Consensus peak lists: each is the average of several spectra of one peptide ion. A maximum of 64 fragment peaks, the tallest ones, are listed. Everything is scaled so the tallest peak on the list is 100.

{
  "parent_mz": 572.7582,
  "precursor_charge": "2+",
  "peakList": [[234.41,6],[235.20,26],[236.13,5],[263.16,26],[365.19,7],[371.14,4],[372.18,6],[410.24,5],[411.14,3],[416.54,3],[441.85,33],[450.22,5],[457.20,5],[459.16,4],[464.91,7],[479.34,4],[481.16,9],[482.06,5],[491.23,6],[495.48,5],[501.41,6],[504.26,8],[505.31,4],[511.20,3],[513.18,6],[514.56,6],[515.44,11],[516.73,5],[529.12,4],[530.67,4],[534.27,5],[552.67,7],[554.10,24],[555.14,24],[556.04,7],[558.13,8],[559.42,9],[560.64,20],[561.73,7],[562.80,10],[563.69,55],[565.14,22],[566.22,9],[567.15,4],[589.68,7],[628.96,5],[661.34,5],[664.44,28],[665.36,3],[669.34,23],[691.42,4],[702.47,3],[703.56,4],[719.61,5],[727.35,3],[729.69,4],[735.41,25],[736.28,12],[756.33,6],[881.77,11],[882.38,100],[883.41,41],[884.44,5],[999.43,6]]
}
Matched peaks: 504.26 y(4) | 664.44 y(5) +C[+57.0215] | 735.41 y(6) +A | 882.38 y(7) +F | 441.85 y(7)^2 | 263.16 b(2) +YV | 410.24 b(3) +F | 481.16 b(4) +A | 756.33 b(6) +C[+57.0215]D | 371.14 y(3)-H2O | 372.18 y(3)-NH3 | 235.20 a(2) | 563.69 precursor-H2O^2 | 665.36 y(5) iso1 | 736.28 y(6) iso1 | 883.41 y(7) iso1
Sequence: YVFAC[+57.0215]DQNK
Conf.: 0.99
PTMs: carbamidomethylation on C5 | Formula: C50H73N13O16S | Calculated monoisotopic mass: 1143.5019 Da | Explained intensity: 52% | Bonds covered: 5 of 8

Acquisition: The origin of the sample is Plasmodium falciparum. Fragmentation = CID. Low-resolution MS/MS; allow 0.5 m/z on fragment masses.